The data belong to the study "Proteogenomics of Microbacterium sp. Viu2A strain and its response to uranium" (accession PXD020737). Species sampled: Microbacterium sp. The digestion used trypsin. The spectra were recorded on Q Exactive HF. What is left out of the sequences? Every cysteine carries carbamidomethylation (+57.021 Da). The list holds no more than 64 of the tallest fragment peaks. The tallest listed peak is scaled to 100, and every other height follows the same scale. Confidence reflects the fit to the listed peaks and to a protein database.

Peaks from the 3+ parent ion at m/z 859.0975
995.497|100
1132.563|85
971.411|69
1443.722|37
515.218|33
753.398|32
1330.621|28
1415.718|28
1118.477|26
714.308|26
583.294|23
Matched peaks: y5 583.294, y7 753.398, y9 995.497, y10 1132.563, b4 515.218, b6 714.308, b8 971.411, b9 1118.477, b11 1330.621, b12 1443.722, a12 1415.718
Assignment: RQDDAQQEFLVLHNQAVAHAER
Assignment confidence: 90%
Modifications: none; Formula: C109H171N37O36; Theoretical neutral mass: 2574.2687 Da; Mass error: +0.7 ppm; Backbone bonds with an ion: 9 of 21; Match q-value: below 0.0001; Neutral mass: 2574.271 Da